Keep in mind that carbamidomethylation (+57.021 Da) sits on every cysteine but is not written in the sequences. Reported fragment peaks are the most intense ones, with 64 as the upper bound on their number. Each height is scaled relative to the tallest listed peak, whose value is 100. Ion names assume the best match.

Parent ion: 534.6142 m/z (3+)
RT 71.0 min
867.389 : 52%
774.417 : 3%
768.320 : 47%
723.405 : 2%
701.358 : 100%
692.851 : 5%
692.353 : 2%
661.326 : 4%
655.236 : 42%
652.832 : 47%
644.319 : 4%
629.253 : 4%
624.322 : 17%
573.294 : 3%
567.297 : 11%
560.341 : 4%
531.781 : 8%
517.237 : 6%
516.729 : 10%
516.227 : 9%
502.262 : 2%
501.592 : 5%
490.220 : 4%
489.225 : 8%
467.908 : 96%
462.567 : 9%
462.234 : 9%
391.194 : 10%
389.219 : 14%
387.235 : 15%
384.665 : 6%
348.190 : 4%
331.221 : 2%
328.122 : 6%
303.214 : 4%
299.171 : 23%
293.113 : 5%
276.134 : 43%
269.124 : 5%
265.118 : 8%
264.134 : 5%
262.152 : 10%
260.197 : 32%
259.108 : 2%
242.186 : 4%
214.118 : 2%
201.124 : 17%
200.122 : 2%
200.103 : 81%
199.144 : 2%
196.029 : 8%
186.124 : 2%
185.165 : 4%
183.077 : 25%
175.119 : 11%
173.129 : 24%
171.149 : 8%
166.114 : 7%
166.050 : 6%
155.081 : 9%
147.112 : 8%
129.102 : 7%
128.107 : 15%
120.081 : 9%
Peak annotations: 166.114 [y2++], 173.129 [a2], 175.119 [y1], 201.124 [b2], 269.124 [internal-PGN], 331.221 [y2], 387.235 [y6++], 467.908 [y13+++], 501.592 [y14+++], 531.781 [y9++], 567.297 [y10++], 624.322 [y11++], 644.319 [y12-NH3++], 652.832 [y12++], 692.353 [y13-H2O++], 692.851 [y13-NH3++], 701.358 [y13++]
Peptide: VTPGNASSDTIVERR
Est. probability: 99%
Mods: none; Calculated mass: 1600.8169 Da; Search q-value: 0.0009

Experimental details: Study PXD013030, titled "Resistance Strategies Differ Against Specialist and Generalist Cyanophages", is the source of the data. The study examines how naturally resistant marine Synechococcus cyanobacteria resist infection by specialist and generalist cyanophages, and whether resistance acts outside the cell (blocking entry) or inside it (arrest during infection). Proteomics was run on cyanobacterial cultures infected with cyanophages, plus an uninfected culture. Recorded for this sample: organism: Synechococcus; treatment: cyanophage infection. Peptides were generated by digestion with trypsin. Mass spectrometer: Q Exactive. Fragmentation method: HCD.